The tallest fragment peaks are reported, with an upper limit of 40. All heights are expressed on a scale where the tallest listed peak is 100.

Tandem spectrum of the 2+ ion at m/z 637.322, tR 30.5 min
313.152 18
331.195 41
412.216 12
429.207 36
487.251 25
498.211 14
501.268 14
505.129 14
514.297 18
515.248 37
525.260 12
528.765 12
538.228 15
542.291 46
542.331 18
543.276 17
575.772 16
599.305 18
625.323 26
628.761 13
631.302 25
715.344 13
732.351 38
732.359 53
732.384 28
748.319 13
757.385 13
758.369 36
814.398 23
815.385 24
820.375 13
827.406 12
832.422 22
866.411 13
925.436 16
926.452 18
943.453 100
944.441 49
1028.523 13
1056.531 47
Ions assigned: 331.195 (y3 +IQA), 631.302 (y6 +DGQ), 732.351 (y7 +T), 429.207 (b5), 542.291 (b6 +I), 758.369 (b8 +TD), 815.385 (b9 +G), 943.453 (b10 +Q), 1056.531 (b11 +I), 525.260 (b6-NH3), 625.323 (b7-H2O), 925.436 (b10-H2O), 514.297 (a6)
ID: AAASQITDGQIQA
ID confidence: confident, 99%
Chemical formula: C52H88N16O21
Organism: Saccharomyces cerevisiae
Order not shown by the fragments: A1-Q5, Q12-A13

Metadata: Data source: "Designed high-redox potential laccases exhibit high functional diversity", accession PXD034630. The sample material stems from Saccharomyces cerevisiae. Recorded for this sample: material: gel band of secreted recombinant laccase; genotype: expressing PROSS-designed Trametes hirsuta laccase Th3; treatment: N-deglycosylation. The sample was digested using trypsin. Instrument for these spectra: maXis.